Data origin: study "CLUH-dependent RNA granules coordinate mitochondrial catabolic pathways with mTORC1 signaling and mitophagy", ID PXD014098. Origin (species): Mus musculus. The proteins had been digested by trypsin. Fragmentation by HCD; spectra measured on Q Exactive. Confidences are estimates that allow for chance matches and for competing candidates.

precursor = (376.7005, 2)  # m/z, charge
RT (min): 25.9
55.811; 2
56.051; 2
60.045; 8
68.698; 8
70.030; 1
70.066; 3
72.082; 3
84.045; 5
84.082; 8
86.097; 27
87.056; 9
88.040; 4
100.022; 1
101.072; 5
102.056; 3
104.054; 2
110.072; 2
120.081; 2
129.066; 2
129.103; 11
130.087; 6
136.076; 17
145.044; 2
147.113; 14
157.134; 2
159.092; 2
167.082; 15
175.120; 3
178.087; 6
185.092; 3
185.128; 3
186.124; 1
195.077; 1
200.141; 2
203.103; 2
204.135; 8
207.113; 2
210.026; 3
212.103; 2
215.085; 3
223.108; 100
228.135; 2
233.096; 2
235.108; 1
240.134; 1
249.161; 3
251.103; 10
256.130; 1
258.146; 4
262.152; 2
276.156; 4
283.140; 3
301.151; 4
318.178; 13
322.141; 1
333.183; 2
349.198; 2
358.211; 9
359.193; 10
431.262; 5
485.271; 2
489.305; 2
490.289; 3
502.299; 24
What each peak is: 60.045 (a1), 84.082 (imm(K-NH3)), 86.097 (imm(L/I)), 87.056 (imm(N)), 129.103 (y1-H2O), 130.087 (y1-NH3), 136.076 (imm(Y)), 147.113 (y1), 157.134 (internal AL-CO), 185.128 (internal AL), 186.124 (y2-H2O), 200.141 (internal LN-CO), 204.135 (y2), 207.113 (internal YA-CO), 223.108 (a2), 228.135 (internal LN), 233.096 (b2-H2O), 235.108 (internal YA), 251.103 (b2), 301.151 (y3-NH3), 318.178 (y3), 322.141 (b3), 333.183 (y6++), 431.262 (y4), 485.271 (y5-NH3), 502.299 (y5)
Peptide candidates:
1) SYALNGK (0.99)
Precursor error: -0.0 ppm | Cleavages seen: 6 of 6 | Taxon: Mus musculus | Stretches of unproven order: none